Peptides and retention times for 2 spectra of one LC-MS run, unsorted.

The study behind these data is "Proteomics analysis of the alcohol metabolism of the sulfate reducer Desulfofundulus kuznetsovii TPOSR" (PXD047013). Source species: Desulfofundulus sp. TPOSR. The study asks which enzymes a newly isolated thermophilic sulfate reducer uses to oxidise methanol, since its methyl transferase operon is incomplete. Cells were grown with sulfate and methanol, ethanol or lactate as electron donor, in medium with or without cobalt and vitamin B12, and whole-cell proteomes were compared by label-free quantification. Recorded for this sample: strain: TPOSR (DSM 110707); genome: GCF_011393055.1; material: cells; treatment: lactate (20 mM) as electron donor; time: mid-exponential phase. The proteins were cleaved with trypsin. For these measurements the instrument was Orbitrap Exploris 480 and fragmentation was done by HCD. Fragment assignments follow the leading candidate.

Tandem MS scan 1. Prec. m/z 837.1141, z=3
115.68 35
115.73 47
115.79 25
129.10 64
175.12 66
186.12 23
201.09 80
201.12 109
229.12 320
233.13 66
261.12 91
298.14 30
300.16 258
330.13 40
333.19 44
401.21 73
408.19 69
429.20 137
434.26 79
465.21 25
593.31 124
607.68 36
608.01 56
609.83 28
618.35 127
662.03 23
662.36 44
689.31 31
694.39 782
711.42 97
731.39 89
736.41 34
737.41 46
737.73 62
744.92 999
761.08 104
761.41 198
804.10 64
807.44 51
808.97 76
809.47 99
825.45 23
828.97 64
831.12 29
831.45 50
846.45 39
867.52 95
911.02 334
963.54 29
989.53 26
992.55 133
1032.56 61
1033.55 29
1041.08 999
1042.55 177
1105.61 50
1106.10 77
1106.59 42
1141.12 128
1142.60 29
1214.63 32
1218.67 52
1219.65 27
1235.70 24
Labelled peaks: 744.92 y14 2+; 1041.08 y19 2+; 694.39 y6-NH3; 911.02 y17 2+; 229.12 b2; 300.16 b3; 761.41 y21 3+ 13C; 429.20 b4; 992.55 y18 2+; 1141.12 y21 2+; 618.35 y11 2+; 593.31 internal PYFGK; 201.12 a2; 761.08 y21 3+; 809.47 y15 2+ 13C; 711.42 y6; 867.52 y7; 261.12 internal PY; 201.09 internal EA; 434.26 y7 2+; 808.97 y15 2+; 401.21 a4; 408.19 internal PYF; 175.12 y1; 233.13 internal PY-CO; 828.97 y16-NH3 2+; 804.10 y22 3+; 1032.56 y19-NH3 2+; 1218.67 y11-NH3; 831.45 parent-NH3 3+; 333.19 internal FGK; 330.13 internal EAE; 736.41 y14-NH3 2+; 689.31 b6; 298.14 internal AEP; 831.12 parent-H2O 3+; 609.83 y11-NH3 2+; 1235.70 y11; 186.12 internal GK
Putative IDs: {"VEAEPYFGKPGVPGVDRPPTQLR": 0.99}
Retention time: 31.9 min

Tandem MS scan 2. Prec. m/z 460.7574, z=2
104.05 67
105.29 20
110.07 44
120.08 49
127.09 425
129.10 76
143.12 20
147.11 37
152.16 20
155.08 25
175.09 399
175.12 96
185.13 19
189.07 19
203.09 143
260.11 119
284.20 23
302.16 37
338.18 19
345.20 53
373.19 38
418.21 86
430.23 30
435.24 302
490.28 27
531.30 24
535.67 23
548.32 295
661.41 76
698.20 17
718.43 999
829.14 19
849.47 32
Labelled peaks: 718.43 y6; 175.09 a2; 435.24 y3; 548.32 y4; 203.09 b2; 260.11 b3; 175.12 y1; 418.21 y3-NH3; 661.41 y5; 104.05 imm. M; 345.20 a4; 373.19 b4; 302.16 internal MGL; 849.47 y7; 531.30 y4-NH3; 284.20 internal GLL; 189.07 internal MG
Putative IDs: {"AMGLLPYR": 0.99}
Retention time: 28.2 min